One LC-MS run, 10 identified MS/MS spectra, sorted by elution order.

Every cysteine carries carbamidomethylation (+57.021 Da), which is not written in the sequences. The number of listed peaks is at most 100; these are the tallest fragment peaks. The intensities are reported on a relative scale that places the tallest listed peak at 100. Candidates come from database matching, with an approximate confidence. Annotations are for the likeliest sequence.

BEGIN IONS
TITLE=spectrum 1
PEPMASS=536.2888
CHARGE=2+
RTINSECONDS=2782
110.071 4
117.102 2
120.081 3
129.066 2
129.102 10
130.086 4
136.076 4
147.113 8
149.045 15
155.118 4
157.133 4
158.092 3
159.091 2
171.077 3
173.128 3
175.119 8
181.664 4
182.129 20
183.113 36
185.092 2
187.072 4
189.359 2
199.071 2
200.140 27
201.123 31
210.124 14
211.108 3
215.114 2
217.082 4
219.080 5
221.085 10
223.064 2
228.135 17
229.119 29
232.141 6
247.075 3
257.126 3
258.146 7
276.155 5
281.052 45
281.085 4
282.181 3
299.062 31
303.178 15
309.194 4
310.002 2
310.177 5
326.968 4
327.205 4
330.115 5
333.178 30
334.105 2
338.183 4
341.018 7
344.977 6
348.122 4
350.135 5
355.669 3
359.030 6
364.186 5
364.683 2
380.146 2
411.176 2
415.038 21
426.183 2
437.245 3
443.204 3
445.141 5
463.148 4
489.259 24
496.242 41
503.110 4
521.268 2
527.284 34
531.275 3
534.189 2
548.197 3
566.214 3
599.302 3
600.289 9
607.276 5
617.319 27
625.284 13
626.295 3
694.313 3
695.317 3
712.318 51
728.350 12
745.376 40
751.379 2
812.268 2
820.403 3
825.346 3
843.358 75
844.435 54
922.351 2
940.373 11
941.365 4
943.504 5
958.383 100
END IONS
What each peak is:
175.119	y1 +R
232.141	y2 +G
303.178	y3 +A
489.259	y4 +W
617.319	y5 +Q
745.376	y6 +Q
943.504	y8 +VV
228.135	b2 +QV
327.205	b3 +V
158.092	y1-17
215.114	y2-17
600.289	y5-17
728.350	y6-17
210.124	b2-18
211.108	b2-17
309.194	b3-18
310.177	b3-17
200.140	a2
527.284	p-18^2
443.204	internal QQW
159.091	immonium W
What it could be:
1. QVVQQWAGR 99%
Mass error: +0.9 ppm
Explained intensity: 24%
Backbone bonds with an ion: 8 of 8
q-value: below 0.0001
Order taken from the database: none
Looks chimeric with: IDMSEYGEK, charge 2, m/z 536.24; its peaks: y1 147.113, b2 229.119, y2 276.155, y3 333.178, y4 496.242, y5 625.284, y6 712.318, y7 843.358, y8 958.383

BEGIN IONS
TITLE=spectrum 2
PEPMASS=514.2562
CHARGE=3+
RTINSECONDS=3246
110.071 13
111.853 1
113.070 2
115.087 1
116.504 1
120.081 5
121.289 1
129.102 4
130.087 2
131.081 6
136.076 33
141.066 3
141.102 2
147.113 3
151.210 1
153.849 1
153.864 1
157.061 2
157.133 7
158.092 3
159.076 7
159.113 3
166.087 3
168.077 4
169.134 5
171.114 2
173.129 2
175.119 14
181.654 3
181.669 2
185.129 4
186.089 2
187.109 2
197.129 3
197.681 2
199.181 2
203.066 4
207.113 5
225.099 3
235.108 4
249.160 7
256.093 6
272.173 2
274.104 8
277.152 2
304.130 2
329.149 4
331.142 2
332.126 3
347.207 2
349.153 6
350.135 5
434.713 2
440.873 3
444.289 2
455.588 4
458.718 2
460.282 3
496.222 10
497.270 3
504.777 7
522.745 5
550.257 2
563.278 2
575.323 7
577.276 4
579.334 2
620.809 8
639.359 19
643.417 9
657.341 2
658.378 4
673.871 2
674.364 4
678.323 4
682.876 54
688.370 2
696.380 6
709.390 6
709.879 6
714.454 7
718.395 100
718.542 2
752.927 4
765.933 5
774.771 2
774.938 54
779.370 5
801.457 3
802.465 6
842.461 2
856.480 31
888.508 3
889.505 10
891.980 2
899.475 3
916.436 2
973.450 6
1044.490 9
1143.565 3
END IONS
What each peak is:
175.119	y1 +R
577.276	y4 +WTD
678.323	y5 +T
779.370	y6 +T
916.436	y7 +H
458.718	y7^2
973.450	y8 +G
1044.490	y9 +A
522.745	y9^2
1143.565	y10 +V
620.809	y11^2 +P
187.109	b2 +VS
497.270	b5 +NPV
158.092	y1-17
563.278	y10-18^2
159.113	a2
110.071	immonium H
What it could be:
1. VSNPVAGHTTWTDR 90%
Mass error: +2.4 ppm
Explained intensity: 13%
Backbone bonds with an ion: 10 of 13
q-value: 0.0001
Order taken from the database: V1-S2, W11-D13

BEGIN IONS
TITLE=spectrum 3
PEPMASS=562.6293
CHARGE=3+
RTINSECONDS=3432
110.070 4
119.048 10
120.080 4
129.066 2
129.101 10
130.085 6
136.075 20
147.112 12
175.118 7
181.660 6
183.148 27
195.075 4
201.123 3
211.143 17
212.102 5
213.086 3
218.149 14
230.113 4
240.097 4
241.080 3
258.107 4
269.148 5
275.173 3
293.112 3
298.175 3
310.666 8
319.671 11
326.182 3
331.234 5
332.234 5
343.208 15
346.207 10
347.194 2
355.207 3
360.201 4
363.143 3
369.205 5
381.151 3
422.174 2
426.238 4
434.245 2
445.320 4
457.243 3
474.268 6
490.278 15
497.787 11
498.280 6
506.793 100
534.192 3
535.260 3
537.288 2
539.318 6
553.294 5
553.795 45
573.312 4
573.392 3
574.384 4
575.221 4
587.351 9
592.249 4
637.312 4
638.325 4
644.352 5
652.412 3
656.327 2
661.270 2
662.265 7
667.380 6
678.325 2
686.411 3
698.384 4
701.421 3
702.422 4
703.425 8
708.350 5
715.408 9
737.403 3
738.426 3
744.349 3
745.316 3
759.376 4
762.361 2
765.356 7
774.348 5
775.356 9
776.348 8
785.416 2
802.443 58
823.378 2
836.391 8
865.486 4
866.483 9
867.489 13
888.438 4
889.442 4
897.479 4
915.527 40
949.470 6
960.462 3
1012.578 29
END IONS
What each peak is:
175.118	y1 +R
678.325	y6
765.356	y7 +S
836.391	y8 +A
949.470	y9 +I
537.288	b5
269.148	b5^2
319.671	b6^2 +T
737.403	b7 +V
369.205	b7^2
310.666	b6-18^2
360.201	b7-18^2
553.294	b11-18^2
110.070	immonium H
120.080	immonium F
What it could be:
1. SRGVHTVIASDFSPGR 90%
Mass error: +0.9 ppm
Explained intensity: 10%
Backbone bonds with an ion: 7 of 15
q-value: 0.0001
Order taken from the database: S1-H5, D11-G15
Looks chimeric with: IPLSQLQAQK, charge 2, m/z 563.34; its peaks: y1 147.112, b2 211.143, y2 275.173, y3 346.207, y4 474.268, b5 539.318, y5 587.351, y6 715.408, y7 802.443, y8 915.527, y9 1012.578

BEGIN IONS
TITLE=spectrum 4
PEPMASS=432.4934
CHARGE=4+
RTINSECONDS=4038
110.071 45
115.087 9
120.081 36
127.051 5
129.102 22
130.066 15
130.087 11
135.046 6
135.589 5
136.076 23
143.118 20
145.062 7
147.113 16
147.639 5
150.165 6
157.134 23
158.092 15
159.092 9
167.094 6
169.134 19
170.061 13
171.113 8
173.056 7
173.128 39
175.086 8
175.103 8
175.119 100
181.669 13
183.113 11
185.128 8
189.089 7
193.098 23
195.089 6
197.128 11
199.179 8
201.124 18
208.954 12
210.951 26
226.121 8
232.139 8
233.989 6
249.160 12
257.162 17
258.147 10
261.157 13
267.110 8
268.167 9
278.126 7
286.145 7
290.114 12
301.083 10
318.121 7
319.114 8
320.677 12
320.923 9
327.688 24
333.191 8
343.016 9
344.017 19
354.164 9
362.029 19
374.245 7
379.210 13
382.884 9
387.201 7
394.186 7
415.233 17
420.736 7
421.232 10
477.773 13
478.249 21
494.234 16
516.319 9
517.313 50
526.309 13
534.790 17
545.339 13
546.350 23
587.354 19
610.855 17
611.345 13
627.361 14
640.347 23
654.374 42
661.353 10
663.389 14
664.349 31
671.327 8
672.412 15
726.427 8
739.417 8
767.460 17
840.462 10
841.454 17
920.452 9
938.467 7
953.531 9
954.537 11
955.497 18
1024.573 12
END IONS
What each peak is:
175.119	y1 +R
517.313	y5
654.374	y6 +H
327.688	y6^2
767.460	y7 +I
953.531	y8 +W
1024.573	y9 +A
610.855	y11^2 +PV
185.128	b2 +LA
158.092	y1-17
379.210	b8-17^2
157.134	a2
268.167	internal PVA
394.186	internal AQGH
110.071	immonium H
159.092	immonium W
What it could be:
1. LAQGHPVAWIHGTALR 99%
Mass error: +1.0 ppm
Explained intensity: 27%
Backbone bonds with an ion: 8 of 15
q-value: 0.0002
Order taken from the database: L1-A2, Q3-H5, P6-V7, G12-L15

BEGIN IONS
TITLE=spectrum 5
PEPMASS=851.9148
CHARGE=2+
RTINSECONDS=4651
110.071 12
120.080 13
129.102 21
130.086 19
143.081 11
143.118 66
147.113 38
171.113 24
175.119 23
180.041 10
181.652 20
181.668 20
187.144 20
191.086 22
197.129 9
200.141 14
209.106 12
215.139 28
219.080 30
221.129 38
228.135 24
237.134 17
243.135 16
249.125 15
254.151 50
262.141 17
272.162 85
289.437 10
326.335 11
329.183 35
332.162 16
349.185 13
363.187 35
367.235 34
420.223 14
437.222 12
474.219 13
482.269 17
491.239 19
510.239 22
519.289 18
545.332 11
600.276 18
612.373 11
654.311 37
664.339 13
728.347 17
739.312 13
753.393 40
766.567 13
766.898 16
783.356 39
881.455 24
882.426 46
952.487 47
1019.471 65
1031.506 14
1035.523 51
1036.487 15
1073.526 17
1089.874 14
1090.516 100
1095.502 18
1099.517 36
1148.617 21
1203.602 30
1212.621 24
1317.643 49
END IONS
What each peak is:
175.119	y1 +R
349.185	y3 +SS
420.223	y4 +A
519.289	y5 +V
753.393	y7 +SF
881.455	y8 +Q
952.487	y9 +A
1099.517	y10 +M[Oxidation]
1212.621	y11 +L
249.125	b2 +TF
332.162	y3-17
1035.523	y10-64
1148.617	y11-64
1019.471	b10-18
221.129	a2
120.080	immonium F
What it could be:
1. TFGGQLM[Oxidation]AQSFVASSR 99%
Mass error: +0.3 ppm
Explained intensity: 26%
Backbone bonds with an ion: 10 of 15
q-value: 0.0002
Order taken from the database: T1-F2, G3-Q5, S10-F11
Looks chimeric with: GITINIAHVEYQTDK, charge 2, m/z 851.45; its peaks: y1 147.113, b2 171.113, y2 262.141, b3 272.162, y3 363.187, b6 612.373, y5 654.311, y6 783.356, y7 882.426, y9 1090.516, y10 1203.602, y11 1317.643

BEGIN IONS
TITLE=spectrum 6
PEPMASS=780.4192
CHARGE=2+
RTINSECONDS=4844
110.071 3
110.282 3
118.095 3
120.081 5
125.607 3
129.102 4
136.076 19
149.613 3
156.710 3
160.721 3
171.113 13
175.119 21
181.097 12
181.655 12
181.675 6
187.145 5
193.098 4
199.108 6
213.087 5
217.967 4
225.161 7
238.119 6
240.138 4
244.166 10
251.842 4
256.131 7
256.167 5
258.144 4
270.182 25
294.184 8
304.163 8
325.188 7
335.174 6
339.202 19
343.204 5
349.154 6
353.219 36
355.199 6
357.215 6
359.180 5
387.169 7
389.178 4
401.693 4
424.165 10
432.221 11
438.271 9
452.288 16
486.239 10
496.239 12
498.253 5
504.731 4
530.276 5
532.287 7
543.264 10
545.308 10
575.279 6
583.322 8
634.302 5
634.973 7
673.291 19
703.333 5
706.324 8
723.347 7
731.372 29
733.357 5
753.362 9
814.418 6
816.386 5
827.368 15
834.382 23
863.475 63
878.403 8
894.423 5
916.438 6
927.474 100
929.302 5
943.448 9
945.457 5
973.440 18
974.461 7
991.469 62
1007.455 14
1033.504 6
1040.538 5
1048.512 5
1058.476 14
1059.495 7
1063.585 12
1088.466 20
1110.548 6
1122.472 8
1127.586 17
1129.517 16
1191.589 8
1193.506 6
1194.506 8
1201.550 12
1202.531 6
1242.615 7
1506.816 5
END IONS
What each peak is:
175.119	y1 +R
532.287	y4 +PM[Oxidation]I
894.423	y7 +TNM[Oxidation]
991.469	y8 +P
496.239	y8^2
1191.589	y10 +SI
171.113	b2 +LG
270.182	b3 +V
927.474	y8-64
1127.586	y10-64
438.271	b5-18
What it could be:
1. LGVVSIPTNM[Oxidation]PM[Oxidation]IR 99%
Mass error: +1.7 ppm
Explained intensity: 26%
Backbone bonds with an ion: 7 of 13
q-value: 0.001
Order taken from the database: L1-G2, S5-I6, T8-M10, P11-I13
Looks chimeric with: MPSAVGYQPTLADEM[Oxidation]GELQER, charge 3, m/z 780.03; its peaks: y2 304.163, b4 387.169, y3 432.221, b5 486.239, b6 543.264, y4 545.308, b7 706.324, y6 731.372, b8 834.382, y7 878.403, y9 1122.472, y10 1193.506

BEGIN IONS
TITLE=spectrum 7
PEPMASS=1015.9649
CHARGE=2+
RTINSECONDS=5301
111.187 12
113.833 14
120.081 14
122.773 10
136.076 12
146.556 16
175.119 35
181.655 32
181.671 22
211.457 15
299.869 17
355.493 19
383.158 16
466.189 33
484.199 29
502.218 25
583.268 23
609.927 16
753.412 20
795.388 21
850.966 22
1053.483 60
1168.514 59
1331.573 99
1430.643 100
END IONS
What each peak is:
175.119	y1 +R
1053.483	y9
1168.514	y10 +D
1331.573	y11 +Y
1430.643	y12 +V
502.218	b5
383.158	b4-18
484.199	b5-18
583.268	b6-18
120.081	immonium F
136.076	immonium Y
What it could be:
1. EGVDTVVYDEEFSATVDR 90%
Mass error: +1.8 ppm
Explained intensity: 64%
Backbone bonds with an ion: 6 of 17
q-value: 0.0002
Order taken from the database: E1-T5, E10-D17

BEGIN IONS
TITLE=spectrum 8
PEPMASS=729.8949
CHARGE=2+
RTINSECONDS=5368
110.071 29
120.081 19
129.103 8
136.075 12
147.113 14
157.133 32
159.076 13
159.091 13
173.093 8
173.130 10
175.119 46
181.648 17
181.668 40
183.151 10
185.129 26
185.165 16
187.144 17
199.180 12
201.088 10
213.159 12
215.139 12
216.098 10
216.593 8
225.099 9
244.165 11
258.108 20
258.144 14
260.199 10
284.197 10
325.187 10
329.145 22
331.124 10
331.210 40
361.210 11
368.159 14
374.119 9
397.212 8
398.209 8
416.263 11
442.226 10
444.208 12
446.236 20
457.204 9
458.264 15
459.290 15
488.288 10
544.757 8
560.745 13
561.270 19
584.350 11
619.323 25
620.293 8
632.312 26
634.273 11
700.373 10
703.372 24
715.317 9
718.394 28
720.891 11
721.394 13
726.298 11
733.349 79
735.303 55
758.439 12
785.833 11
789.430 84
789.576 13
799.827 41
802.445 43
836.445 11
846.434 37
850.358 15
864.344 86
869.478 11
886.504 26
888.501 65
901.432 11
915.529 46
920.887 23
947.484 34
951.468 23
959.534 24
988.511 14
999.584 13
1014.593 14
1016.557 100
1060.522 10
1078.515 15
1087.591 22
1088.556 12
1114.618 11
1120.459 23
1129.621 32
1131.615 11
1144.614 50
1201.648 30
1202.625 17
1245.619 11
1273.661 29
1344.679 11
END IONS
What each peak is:
147.113	y1 +K
260.199	y2 +I
459.290	y4 +AQ
758.439	y7 +EAV
886.504	y8 +Q
999.584	y9 +I
1114.618	y10 +D
1201.648	y11 +S
159.076	b2 +TG
258.144	b3 +V
901.432	b9
129.103	y1-18
869.478	y8-17
720.891	p-18^2
721.394	p-17^2
What it could be:
1. TGVSDIQEAVAQIK 90%
Mass error: +1.8 ppm
Explained intensity: 10%
Backbone bonds with an ion: 10 of 13
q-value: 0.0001
Order taken from the database: T1-G2, E8-A9, A11-Q12
Looks chimeric with: IAEGAGAVAVMALER, charge 2, m/z 729.39; its peaks: y1 175.119, b2 185.129, y5 619.323, y6 718.394, y7 789.430, y8 888.501, y9 959.534, y10 1016.557, y11 1087.591, y12 1144.614, y13 1273.661

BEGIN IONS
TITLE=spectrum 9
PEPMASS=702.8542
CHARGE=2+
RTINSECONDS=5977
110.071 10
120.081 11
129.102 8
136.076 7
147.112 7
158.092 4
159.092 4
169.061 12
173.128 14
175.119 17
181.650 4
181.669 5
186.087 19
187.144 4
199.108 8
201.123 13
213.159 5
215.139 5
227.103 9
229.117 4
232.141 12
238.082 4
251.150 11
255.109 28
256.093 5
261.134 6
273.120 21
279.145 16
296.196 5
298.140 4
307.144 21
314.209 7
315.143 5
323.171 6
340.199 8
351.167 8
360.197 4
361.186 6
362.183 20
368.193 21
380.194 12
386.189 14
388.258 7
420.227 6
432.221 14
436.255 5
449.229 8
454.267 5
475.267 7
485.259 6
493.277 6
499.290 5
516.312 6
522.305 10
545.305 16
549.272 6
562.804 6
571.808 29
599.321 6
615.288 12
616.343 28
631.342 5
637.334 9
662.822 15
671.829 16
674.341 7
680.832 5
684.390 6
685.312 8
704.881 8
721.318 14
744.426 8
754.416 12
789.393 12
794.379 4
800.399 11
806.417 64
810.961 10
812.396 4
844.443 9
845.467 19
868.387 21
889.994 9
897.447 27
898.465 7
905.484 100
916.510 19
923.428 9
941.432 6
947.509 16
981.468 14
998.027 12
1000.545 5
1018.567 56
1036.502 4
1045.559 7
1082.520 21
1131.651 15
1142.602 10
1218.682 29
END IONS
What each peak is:
175.119	y1 +R
516.312	y4 +LID
631.342	y5 +D
744.426	y6 +L
845.467	y7 +T
916.510	y8 +A
1045.559	y9 +E
1142.602	y10 +P
571.808	y10^2
158.092	y1-17
273.120	y2-17
499.290	y4-17
562.804	y10-18^2
120.081	immonium F
What it could be:
1. FDPEATLDLIDR 90%
Mass error: +0.4 ppm
Explained intensity: 13%
Backbone bonds with an ion: 8 of 11
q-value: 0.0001
Order taken from the database: F1-D2, L9-D11

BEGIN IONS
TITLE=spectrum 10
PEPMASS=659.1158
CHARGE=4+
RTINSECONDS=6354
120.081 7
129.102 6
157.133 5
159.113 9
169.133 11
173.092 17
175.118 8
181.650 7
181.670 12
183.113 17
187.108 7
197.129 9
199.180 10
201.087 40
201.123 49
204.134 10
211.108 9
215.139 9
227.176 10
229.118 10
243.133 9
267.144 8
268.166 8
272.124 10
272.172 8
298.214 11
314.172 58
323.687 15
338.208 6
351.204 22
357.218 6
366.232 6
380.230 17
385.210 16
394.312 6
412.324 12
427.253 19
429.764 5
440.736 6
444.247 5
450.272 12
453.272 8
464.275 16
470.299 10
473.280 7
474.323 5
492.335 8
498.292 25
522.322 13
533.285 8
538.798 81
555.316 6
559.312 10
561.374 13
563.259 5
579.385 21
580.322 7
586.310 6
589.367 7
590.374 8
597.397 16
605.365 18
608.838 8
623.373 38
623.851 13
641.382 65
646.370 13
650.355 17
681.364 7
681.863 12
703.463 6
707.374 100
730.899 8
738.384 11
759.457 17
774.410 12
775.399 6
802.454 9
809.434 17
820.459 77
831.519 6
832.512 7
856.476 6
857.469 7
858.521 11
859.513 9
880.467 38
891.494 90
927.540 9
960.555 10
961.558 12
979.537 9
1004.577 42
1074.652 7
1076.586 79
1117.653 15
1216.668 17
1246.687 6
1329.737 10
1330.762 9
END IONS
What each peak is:
175.118	y1 +R
272.172	y2 +P
522.322	y4 +HL
738.384	y6 +SE
809.434	y7 +A
880.467	y8 +A
440.736	y8^2
979.537	y9 +V
1076.586	y10 +P
538.798	y10^2
1246.687	y12 +GL
623.851	y12^2
681.364	y13^2 +D
730.899	y14^2 +V
774.410	y15^2 +S
802.454	y24^3
229.118	b2 +EV
820.459	b25^3
211.108	b2-18
856.476	b9-18
201.123	a2
268.166	internal GLP
272.124	internal VDG
298.214	internal ALL
385.210	internal VDGL
533.285	internal PGVAHA
What it could be:
1. EVPGVAHALLVSVDGLPVAASEHLPR 99%
Mass error: +0.2 ppm
Explained intensity: 32%
Backbone bonds with an ion: 13 of 25
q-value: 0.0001
Order taken from the database: E1-V2, P3-V11, G15-L16, S21-E22, H23-L24
Looks chimeric with: AELLALGAEVFGK, charge 2, m/z 659.37; its peaks: b2 201.087, y2 204.134, b3 314.172, y3 351.204, b4 427.253, y4 450.272, b5 498.292, y6 650.355, y7 707.374, y9 891.494, y10 1004.577

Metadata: This one is from Mycobacterium tuberculosis H37Rv. The proteins underwent trypsin digestion. Acquisition instrument: Orbitrap Eclipse.